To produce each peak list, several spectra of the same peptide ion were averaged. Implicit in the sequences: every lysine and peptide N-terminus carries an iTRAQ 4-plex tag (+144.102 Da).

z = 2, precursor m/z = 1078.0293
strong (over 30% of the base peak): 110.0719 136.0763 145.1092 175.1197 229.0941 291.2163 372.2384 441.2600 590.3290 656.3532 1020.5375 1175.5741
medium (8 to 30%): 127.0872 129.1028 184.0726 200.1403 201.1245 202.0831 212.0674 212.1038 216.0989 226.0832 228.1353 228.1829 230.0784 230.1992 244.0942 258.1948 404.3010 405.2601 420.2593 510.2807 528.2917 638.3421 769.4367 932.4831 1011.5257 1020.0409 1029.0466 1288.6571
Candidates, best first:
#1 LNS(+79.97)SQLLNENLDNTLSR (0.70)
#2 LNSS(+79.97)QLLNENLDNTLSR (0.25)
Matched peaks, taking the likeliest candidate: 145.11 whole tag | 175.12 y1 | 230.20 a1 | 258.19 b1 | 372.24 b2 | 441.26 b3-H3PO4 | 528.29 b4-H3PO4 | 590.33 y5 | 656.35 b5-H3PO4 | 769.44 b6-H3PO4 | 932.48 y8 | 1029.05 parent-H3PO4++ | 1175.57 y10 | 1288.66 y11

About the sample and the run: The sample was obtained from Plasmodium falciparum. Fragmentation mode: HCD.